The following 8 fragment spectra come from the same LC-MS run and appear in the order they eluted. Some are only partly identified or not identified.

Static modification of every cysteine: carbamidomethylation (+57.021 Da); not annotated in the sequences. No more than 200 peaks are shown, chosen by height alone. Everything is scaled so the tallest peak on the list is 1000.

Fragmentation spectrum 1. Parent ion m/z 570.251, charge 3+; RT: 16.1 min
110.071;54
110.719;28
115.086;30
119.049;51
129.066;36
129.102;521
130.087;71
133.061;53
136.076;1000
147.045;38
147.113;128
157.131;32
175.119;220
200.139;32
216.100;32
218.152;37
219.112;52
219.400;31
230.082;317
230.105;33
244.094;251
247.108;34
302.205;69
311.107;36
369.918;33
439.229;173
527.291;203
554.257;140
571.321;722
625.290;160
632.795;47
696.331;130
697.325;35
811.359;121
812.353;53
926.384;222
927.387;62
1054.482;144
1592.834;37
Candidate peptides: {"YM[Oxidation]DQVKDDAADTYR with an M+2 precursor": "high, 99%"}
Monoisotopic mass: 1705.7254 Da
Order not shown by the fragments: Y1-M2, D3-V5, T12-Y13
Interpreted peaks:
136.076,Imm-Y
175.119,y1+
216.100,int. DQ-CO
244.094,int. DQ
247.108,b2-CH4SO+
311.107,b2+
439.229,y3+
554.257,y4+
625.290,y5+
632.795,y11-NH3++
696.331,y6+
811.359,y7+
926.384,y8+
927.387,y8+ iso1
1054.482,y9+

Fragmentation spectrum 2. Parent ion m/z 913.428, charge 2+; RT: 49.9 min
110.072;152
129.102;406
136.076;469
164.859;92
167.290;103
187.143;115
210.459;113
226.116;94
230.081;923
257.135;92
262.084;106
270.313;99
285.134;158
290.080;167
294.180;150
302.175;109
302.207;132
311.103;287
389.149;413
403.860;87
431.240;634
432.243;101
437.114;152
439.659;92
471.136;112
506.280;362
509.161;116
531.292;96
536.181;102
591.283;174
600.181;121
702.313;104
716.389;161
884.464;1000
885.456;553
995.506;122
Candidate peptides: {"YM[Oxidation]CEVLQPGEAVHFK with an M+2 precursor": "fairly high, 90%"}
Monoisotopic mass: 1822.8382 Da
Order not shown by the fragments: Y1-M2, V5-Q7, P8-V12, F14-K15
Interpreted peaks:
110.072,Imm-H
129.102,y1-H2O+
136.076,Imm-Y
294.180,y2+
311.103,b2+
389.149,int. CEV
431.240,y3+
432.243,y3+ iso1
437.114,int. M[Oxidation]CE
471.136,b3+
536.181,b4-CH4SO+
591.283,int. PGEAVH
600.181,b4+
884.464,y8+
995.506,y9-NH3+

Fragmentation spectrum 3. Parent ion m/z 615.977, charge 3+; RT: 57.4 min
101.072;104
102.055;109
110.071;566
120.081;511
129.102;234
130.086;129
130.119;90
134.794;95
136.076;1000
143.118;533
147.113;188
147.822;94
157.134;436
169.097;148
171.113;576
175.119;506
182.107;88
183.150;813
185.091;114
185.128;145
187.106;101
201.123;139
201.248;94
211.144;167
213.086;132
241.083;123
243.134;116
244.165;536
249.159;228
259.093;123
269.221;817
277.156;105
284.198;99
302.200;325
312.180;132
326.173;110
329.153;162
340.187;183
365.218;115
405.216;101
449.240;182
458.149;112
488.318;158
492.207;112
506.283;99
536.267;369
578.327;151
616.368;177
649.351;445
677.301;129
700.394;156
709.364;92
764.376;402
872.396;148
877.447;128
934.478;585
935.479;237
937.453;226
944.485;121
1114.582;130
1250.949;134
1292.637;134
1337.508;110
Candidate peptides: {"VDPLEEEVGLDISHHR with an M+1 precursor": "high, 99%"}
Monoisotopic mass: 1843.9064 Da
Order not shown by the fragments: V1-V8
Interpreted peaks:
102.055,Imm-E
110.071,Imm-H
175.119,y1+
187.106,a2+
312.180,y2+
340.187,int. PLE
449.240,y3+
536.267,y4+
649.351,y5+
764.376,y6+
877.447,y7+
934.478,y8+
935.479,y8+ iso1

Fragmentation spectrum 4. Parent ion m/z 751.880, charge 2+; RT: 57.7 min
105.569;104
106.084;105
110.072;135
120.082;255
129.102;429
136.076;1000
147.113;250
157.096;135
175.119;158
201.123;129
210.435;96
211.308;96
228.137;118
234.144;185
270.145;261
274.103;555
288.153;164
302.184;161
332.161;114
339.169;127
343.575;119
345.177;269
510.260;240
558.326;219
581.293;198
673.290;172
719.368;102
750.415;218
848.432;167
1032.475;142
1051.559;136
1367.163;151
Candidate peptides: {"SSLYSVQGVAFESK with an M+1 precursor": "fairly high, 90%"}
Monoisotopic mass: 1500.7460 Da
Order not shown by the fragments: S1-L3, S5-V9, F11-E12
Interpreted peaks:
120.082,Imm-F
129.102,y1-H2O+
136.076,Imm-Y
147.113,y1+
157.096,int. GV
201.123,int. SL
234.144,y2+
270.145,b3-H2O+
288.153,b3+
345.177,y3-H2O+
510.260,y4+
581.293,y5+
719.368,y7-H2O+
848.432,y8-NH3+
1051.559,y10+

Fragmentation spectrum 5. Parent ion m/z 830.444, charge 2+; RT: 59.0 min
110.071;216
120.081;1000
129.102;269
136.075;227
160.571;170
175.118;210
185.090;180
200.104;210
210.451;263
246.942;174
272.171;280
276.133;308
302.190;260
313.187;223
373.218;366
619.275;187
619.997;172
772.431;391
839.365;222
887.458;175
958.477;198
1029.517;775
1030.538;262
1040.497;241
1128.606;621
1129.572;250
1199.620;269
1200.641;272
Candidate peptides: {"LAFQAVAADTAQVPTR with an M+1 precursor": "fairly high, 95%"}
Monoisotopic mass: 1657.8788 Da
Order not shown by the fragments: L1-Q4, T10-V13, P14-T15
Interpreted peaks:
120.081,Imm-F
175.118,y1+
276.133,int. FQ
313.187,int. AVAA
373.218,y3+
772.431,b8+
887.458,b9+
958.477,y9+
1029.517,y10+
1128.606,y11+
1199.620,y12+

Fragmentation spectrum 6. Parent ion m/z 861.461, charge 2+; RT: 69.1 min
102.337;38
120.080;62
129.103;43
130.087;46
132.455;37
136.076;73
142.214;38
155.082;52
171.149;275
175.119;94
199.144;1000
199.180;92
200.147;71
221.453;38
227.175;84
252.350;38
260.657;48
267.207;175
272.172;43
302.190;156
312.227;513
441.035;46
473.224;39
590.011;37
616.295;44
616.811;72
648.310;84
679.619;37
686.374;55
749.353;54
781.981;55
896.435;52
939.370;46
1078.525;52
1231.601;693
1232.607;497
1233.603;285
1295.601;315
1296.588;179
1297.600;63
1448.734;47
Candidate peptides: {"VVILPGSGTFGM[Oxidation]EAVAR with an M+2 precursor": "fairly high, 85%"}
Monoisotopic mass: 1718.9025 Da
Order not shown by the fragments: P5-T9, G11-A16
Interpreted peaks:
120.080,Imm-F
155.082,int. PG
171.149,a2+
175.119,y1+
199.144,b2+
199.180,int. IL-CO
200.147,b2+ iso1
227.175,int. IL
312.227,b3+
648.310,y13++
749.353,y7+
896.435,y8+
1231.601,y13-CH4SO+
1232.607,y13-CH4SO+ iso1
1233.603,y13-CH4SO+ iso2
1295.601,y13+

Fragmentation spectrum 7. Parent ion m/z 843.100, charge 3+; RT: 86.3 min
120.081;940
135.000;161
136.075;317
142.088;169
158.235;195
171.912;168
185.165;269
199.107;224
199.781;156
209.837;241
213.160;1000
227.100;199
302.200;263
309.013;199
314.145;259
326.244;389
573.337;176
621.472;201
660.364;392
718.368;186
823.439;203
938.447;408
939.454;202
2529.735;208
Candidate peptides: {"VLLLGSGGTSIGQAGEFDYSGGQAIK with an M+2 precursor": "low, 55%"}
Interpreted peaks:
120.081,Imm-F
136.075,Imm-Y
185.165,a2+
213.160,b2+
314.145,int. GQAG
326.244,b3+
573.337,y6+
660.364,y7+
823.439,y8+
938.447,y9+
939.454,y9+ iso1

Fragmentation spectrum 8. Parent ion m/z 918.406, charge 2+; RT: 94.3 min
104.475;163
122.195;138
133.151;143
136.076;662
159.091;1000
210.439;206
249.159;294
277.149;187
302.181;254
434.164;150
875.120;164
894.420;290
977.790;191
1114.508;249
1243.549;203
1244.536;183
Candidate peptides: {"LYWEEGYFWQEER with an M+1 precursor": "medium, 80%"}
Interpreted peaks:
136.076,Imm-Y
159.091,Imm-W
249.159,a2+
277.149,b2+
894.420,y6+
1114.508,y8+
1243.549,y9+

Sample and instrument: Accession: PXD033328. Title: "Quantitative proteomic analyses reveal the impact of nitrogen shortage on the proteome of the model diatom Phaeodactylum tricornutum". Species of origin: Phaeodactylum tricornutum. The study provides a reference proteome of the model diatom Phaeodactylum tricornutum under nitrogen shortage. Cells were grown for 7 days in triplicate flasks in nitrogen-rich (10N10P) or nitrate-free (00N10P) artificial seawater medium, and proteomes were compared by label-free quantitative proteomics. 20 µg protein stacked in NuPAGE gel, in-gel trypsin digestion, tip-based strong cation exchange into 4 fractions, C18 desalting; nanoLC (Reprosil C18, 140 min gradient) on Q Exactive HF, data-dependent MS/MS. Recorded for this sample: strain: Pt1 CCMP2561; material: cells; time: 7 days. Protein digestion was performed with trypsin. Run on Q Exactive HF, fragmented with HCD.